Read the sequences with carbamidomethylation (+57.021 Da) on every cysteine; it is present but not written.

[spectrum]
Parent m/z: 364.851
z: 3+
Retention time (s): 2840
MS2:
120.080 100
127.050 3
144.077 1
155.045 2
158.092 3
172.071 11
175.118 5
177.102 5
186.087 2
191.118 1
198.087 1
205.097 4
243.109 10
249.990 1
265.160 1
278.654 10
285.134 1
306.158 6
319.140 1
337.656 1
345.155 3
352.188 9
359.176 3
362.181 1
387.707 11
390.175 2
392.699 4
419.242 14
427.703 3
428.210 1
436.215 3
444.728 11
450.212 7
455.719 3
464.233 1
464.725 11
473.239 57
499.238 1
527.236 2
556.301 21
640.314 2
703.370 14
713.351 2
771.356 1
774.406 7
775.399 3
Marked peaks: y1 +R 175.118, y2 +M 306.158, y3 +L 419.242, y4 +H 556.301, y4 2+ 278.654, y5 +F 703.370, y5 2+ 352.188, y6 +A 774.406, y6 2+ 387.707, y7 2+ +N 444.728, y8 2+ +G 473.239, b2 +FG 205.097, b3 +N 319.140, b4 +A 390.175, b6 2+ +FH 337.656, y1-NH3 158.092, y7-NH3 2+ 436.215, y8-NH3 2+ 464.725, a2 177.102, a4 362.181, precursor-NH3 3+ 359.176, internal-GN-CO 144.077, internal-GN 172.071, internal-NA 186.087, internal-GNA 243.109, internal-FH 285.134, Imm-F 120.080
Candidate: FGNAFHLMR (prob. 0.99)
Modified residues: none; Monoisotopic mass: 1091.5335 Da; Protein: Pre-mRNA-splicing factor spp42 (spp42, O14187); Location: 563-571; Organism: Schizosaccharomyces pombe

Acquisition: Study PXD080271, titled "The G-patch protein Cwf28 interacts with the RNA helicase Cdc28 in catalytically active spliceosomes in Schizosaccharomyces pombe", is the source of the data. In terms of species, the sample is from Schizosaccharomyces pombe. Recorded for this sample: strain: h- cwf28-TAP::KanMX4; genotype: Cwf28 C-terminally TAP-tagged; material: tandem affinity purification eluate from cells; treatment: bait: Cwf28-TAP; medium: YE + 5S, 32 °C; extract: tandem affinity purification, tryptic digest. The digest was prepared with trypsin. MS/MS on LTQ Orbitrap Elite, fragmentation by HCD.